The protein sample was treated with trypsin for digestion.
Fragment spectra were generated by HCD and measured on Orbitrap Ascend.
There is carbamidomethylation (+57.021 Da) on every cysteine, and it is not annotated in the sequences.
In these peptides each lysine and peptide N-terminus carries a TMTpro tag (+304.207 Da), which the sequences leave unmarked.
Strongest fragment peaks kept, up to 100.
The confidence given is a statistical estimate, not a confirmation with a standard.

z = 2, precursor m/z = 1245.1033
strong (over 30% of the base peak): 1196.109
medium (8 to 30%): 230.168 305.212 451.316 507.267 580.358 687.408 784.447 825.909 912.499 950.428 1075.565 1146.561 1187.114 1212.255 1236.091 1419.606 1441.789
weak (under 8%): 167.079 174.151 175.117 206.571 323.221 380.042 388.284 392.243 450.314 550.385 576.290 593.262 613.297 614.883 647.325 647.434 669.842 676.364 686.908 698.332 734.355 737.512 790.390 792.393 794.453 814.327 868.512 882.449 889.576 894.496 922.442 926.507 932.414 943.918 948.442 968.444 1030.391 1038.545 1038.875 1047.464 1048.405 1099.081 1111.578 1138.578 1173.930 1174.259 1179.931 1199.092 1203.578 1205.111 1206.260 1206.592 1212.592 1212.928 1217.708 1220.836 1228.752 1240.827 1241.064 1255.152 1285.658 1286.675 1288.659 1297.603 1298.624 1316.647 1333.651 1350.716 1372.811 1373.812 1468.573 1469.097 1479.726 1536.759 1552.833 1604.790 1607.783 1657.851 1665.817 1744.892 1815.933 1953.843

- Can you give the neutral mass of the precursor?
  2488.192 Da. Working: subtract the proton mass 1.00728 from the m/z, then multiply by 2.

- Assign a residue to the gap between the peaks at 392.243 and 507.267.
  For a gap of 115.024, the match is aspartate (D), with residue mass 115.027.

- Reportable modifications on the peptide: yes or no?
  Yes, it has phosphorylation on S3.

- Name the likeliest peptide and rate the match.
  SDS[Phospho]ASSEPVGIYQGFEK
Estimated probability: 0.99

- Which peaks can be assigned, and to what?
  305.21 (whole tag); 392.24 (b1); 451.32 (y1); 507.27 (b2); 576.29 (b3-H3PO4); 580.36 (y2); 647.33 (b4-H3PO4); 734.36 (b5-H3PO4); 784.45 (y4); 814.33 (b5-H2O); 894.50 (y5-H2O); 912.50 (y5); 950.43 (b7-H3PO4); 1030.39 (b7-H2O); 1048.41 (b7); 1075.57 (y6); 1196.11 (parent-H3PO4++); 1203.58 (b10-H3PO4); 1236.09 (parent-H2O++); 1316.65 (b11-H3PO4); 1441.79 (y10); 1479.73 (b12-H3PO4); 1552.83 (y11-H2O); 1607.78 (b13-H3PO4); 1657.85 (y12); 1744.89 (y13); 1815.93 (y14)

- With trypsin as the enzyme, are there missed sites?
  Missed cleavages: none.

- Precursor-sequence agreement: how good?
  Theory gives m/z 1245.1083; the error is then -4.0 ppm.